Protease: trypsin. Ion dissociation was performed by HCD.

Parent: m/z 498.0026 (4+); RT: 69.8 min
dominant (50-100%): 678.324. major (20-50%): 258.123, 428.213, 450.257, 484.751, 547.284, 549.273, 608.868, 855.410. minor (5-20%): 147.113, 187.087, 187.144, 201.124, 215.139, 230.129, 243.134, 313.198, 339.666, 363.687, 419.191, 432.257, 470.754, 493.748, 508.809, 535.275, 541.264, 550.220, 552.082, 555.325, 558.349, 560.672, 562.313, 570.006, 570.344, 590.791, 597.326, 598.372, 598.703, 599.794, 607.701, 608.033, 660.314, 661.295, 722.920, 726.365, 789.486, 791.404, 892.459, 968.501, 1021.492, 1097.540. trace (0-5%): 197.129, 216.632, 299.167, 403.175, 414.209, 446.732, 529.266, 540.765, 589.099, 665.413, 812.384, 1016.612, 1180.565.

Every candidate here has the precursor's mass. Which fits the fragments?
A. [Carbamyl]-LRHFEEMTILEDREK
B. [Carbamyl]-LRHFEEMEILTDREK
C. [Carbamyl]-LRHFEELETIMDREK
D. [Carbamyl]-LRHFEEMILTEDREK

It is C, [Carbamyl]-LRHFEELETIMDREK.

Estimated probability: 99%
Peak assignments: 147.113 [y1] | 187.144 [internal TI-CO] | 197.129 [internal TI-H2O] | 215.139 [internal TI] | 216.632 [y3²⁺] | 243.134 [internal EL] | 299.167 [b4²⁺] | 313.198 [b2] | 339.666 [y5²⁺] | 363.687 [b5²⁺] | 403.175 [internal MDR] | 428.213 [b6²⁺] | 432.257 [y3] | 446.732 [y7²⁺] | 450.257 [b3] | 484.751 [b7²⁺] | 493.748 [parent-NH3⁴⁺] | 547.284 [y4] | 549.273 [b8²⁺] | 590.791 [b9-H2O²⁺] | 597.326 [b4] | 599.794 [b9²⁺] | 660.314 [y5-H2O] | 661.295 [y5-NH3] | 678.324 [y5] | 726.365 [b5] | 791.404 [y6] | 855.410 [b6] | 892.459 [y7] | 968.501 [b7] | 1021.492 [y8] | 1097.540 [b8] | 1180.565 [b9-H2O]